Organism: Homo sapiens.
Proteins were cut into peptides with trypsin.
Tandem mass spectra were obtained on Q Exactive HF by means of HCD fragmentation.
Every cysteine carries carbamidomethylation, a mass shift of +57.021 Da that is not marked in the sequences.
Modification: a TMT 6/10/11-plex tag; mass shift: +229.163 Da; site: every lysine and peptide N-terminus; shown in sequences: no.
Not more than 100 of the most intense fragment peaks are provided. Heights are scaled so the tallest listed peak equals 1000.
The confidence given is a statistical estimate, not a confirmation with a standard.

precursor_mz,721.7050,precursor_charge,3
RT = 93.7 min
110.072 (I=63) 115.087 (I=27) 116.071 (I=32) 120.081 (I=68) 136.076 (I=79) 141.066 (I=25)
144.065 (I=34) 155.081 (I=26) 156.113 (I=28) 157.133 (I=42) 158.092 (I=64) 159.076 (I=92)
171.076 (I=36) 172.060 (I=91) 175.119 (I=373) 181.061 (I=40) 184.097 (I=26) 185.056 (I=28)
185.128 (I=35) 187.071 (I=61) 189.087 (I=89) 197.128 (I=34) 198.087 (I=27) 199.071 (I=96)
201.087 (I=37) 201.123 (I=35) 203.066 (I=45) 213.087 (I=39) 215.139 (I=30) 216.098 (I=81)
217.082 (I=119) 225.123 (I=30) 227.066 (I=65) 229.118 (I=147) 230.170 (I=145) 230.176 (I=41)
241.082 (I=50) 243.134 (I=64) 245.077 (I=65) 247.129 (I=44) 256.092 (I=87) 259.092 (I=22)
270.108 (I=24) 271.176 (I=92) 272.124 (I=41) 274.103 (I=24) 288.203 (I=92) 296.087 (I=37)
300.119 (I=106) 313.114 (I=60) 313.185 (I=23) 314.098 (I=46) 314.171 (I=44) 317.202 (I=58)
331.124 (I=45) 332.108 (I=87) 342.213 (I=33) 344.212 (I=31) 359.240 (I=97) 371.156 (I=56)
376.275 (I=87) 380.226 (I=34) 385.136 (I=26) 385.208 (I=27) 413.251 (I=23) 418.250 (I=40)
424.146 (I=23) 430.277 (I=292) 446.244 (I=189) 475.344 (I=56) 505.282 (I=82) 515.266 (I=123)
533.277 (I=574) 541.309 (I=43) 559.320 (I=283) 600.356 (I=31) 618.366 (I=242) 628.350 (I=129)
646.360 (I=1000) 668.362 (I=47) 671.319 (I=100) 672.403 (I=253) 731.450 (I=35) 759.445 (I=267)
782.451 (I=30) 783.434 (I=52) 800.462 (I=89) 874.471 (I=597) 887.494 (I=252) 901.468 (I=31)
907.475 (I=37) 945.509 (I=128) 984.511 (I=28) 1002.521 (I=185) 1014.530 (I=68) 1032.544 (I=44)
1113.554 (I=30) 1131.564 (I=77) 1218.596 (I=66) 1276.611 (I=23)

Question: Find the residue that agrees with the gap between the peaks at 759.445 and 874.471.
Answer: Observed 115.026, residue mass 115.027, matched to aspartate (D).

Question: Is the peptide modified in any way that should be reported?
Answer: Negative.

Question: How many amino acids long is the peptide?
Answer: Its length is 18 residues.

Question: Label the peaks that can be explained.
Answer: y1 175.119; y2 288.203; y3 359.240; y4 430.277; y5 559.320; y6 672.403; y7 800.462; y8 887.494; y9 1002.521; y10 1131.564; y11 1218.596; b1 317.202; b2 446.244; b3 533.277; b4 646.360; b5 759.445; b6 874.471; b7 945.509; b8 1032.544; b10 1276.611; y1-NH3 158.092; y2-NH3 271.176; y3-NH3 342.213; y4-NH3 413.251; y5-H2O 541.309; y7-H2O 782.451; y7-NH3 783.434; y9-H2O 984.511; y10-H2O 1113.554; b3-H2O 515.266; b4-H2O 628.350; b8-H2O 1014.530; a2 418.250; a3 505.282; a4 618.366; a5 731.450; int AS-H2O 141.066; int AI-CO 157.133; int AS 159.076; int DS-H2O 185.056; int AI 185.128; int DA 187.071; int ES-CO 189.087; int SQ-H2O 198.087; int ES-H2O 199.071; int EA 201.087; int SL 201.123; int DS 203.066; int LE-CO 215.139; int SQ 216.098; int ES 217.082; int LE-H2O 225.123; int ED-H2O 227.066; int ID 229.118; int LE 243.134; int ED 245.077; int DAS-H2O 256.092; int EAA 272.124; int DAS 274.103; int DSQ-H2O 313.114; int SED-H2O 314.098; int LEA 314.171; int DSQ 331.124; int SED 332.108; int LEAA 385.208; intact tag 230.170

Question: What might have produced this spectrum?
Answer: SESLIDASEDSQLEAAIR (confidence 99%)

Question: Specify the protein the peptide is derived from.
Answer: UBX domain-containing protein 7 (UBXN7, O94888), residues 278 to 295.

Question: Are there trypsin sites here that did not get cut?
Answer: No missed cleavages.

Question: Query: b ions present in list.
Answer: b1, b2, b3, b4, b5, b6, b7, b8 and b10.

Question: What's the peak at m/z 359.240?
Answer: m/z 359.240 is assigned as y3, that is, the last 3 residues (AIR), charge 1+.